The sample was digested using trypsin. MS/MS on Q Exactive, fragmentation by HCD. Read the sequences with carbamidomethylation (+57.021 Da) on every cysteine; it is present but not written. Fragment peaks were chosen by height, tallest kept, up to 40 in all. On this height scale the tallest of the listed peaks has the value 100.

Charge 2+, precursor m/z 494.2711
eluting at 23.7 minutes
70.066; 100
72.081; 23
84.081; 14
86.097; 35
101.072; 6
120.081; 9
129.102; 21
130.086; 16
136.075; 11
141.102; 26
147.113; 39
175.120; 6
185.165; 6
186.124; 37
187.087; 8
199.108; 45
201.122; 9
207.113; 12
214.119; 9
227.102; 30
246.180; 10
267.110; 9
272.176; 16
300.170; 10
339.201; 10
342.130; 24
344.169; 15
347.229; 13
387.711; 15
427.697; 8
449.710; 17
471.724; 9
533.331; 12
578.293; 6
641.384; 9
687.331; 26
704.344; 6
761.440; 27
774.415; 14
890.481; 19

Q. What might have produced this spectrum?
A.
1. PEDISVTVK - 99%

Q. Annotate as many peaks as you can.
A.
mz,ion
70.066,imm. P
199.108,a_2
147.113,y_1
86.097,imm. L/I
227.102,b_2
761.440,y_7
342.130,b_3
72.081,imm. V
129.102,y_1-18
890.481,y_8
130.086,y_1-17
84.081,imm. K-17
347.229,y_3
533.331,y_5
246.180,y_2
201.122,int IS

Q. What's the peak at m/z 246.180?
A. The peak at m/z 246.180 comes from y_2, that is, the last 2 residues (VK), charge 1+.

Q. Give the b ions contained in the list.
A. b2 and b3.

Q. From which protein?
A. Clathrin heavy chain (PSYICH_LOCUS11920, A0A9P0GDL2), residues 992 to 1000.